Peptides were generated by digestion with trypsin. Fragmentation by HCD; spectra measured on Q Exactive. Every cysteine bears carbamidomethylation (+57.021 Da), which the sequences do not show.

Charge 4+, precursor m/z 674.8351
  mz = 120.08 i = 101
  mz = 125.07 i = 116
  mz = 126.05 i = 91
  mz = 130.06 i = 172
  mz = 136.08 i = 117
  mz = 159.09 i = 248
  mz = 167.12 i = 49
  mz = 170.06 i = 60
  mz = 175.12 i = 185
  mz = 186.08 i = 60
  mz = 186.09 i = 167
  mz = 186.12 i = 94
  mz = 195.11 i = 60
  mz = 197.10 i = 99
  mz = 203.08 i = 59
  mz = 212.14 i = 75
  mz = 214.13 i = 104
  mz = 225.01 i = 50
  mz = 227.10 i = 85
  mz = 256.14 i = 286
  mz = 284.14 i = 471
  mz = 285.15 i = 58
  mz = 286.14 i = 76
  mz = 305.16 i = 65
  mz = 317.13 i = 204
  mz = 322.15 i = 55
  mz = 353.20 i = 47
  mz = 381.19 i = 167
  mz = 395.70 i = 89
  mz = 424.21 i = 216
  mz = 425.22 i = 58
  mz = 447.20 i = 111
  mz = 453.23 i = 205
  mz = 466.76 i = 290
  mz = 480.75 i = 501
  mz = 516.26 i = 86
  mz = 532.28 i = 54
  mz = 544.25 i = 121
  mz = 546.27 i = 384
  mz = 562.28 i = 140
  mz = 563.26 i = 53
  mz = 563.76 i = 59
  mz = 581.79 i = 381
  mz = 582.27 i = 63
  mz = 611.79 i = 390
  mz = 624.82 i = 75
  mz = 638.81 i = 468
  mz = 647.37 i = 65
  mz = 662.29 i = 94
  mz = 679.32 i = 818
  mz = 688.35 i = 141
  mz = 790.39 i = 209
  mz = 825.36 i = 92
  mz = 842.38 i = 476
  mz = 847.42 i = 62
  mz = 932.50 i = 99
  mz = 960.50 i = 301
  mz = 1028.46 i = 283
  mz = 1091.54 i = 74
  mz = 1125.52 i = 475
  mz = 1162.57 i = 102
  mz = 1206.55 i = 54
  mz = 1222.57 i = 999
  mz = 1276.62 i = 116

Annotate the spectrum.
175.12: y1 | 453.23: y3 | 582.27: y4 | 679.32: y5 | 842.38: y6 | 1028.46: y7 | 1125.52: y8 | 563.26: y8^2 | 1222.57: y9 | 611.79: y9^2 | 214.13: b2 | 425.22: b4 | 562.28: b5 | 790.39: b7 | 395.70: b7^2 | 847.42: b8 | 424.21: b8^2 | 960.50: b9 | 480.75: b9^2 | 1091.54: b10 | 546.27: b10^2 | 1162.57: b11 | 581.79: b11^2 | 1276.62: b12 | 638.81: b12^2 | 688.35: b13^2 | 305.16: y2-17 | 662.29: y5-17 | 825.36: y6-17 | 197.10: b2-17 | 932.50: a9 | 167.12: internal-PP-28 | 186.09: internal-AN | 195.11: internal-PP | 203.08: internal-MA | 227.10: internal-PE | 256.14: internal-PW-28 | 284.14: internal-PW | 285.15: internal-ANV | 286.14: internal-IDG | 317.13: internal-MAN | 381.19: internal-PPW | 447.20: internal-PWY | 544.25: internal-PPWY | 120.08: F immonium | 136.08: Y immonium | 159.09: W immonium | 563.76: y8^2 iso1

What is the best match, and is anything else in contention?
{"GRPNHIDGLMANVVPPWYPEMFR": "99%"}

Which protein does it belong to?
Putative hydroxylamine oxidoreductase hao (hao, Q1Q5N7, Kuenenia stuttgartiensis), residues 197 to 219.

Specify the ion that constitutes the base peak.
That's y9 at m/z 1222.57, in other words the last 9 residues (PPWYPEMFR), charge 1+.

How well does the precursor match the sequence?
Error -1.4 ppm vs. calculated m/z 674.8361.

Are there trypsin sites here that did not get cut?
Zero.